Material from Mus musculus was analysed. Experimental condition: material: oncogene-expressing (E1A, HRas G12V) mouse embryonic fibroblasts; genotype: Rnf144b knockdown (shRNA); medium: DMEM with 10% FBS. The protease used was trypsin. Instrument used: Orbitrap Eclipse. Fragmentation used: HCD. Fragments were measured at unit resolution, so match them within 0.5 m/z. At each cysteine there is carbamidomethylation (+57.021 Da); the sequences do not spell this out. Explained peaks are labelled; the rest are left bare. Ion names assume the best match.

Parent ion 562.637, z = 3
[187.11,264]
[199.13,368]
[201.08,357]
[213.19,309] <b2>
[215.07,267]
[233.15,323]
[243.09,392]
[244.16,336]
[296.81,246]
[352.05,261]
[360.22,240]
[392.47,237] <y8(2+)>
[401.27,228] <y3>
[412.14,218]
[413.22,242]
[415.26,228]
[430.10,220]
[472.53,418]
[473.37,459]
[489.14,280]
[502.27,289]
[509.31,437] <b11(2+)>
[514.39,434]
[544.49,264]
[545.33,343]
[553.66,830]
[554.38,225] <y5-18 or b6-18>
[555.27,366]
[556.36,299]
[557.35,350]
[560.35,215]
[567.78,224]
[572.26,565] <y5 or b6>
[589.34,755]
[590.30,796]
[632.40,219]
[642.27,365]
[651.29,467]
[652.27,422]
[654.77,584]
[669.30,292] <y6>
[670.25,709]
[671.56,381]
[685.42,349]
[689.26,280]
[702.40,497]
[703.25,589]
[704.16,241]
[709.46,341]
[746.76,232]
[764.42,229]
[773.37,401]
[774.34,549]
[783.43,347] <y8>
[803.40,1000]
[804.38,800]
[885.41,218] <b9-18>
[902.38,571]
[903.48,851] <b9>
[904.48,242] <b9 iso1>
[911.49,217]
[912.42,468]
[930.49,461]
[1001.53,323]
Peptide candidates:
1. LVGSQSFSPGGPNGIIR	0.90
Chemical formula: C74H120N22O23; Theoretical neutral mass: 1684.8897 Da; Cleavages seen: 4 of 16; From protein: Rho family-interacting cell polarization regulator 2 (Ripor2, Q80U16)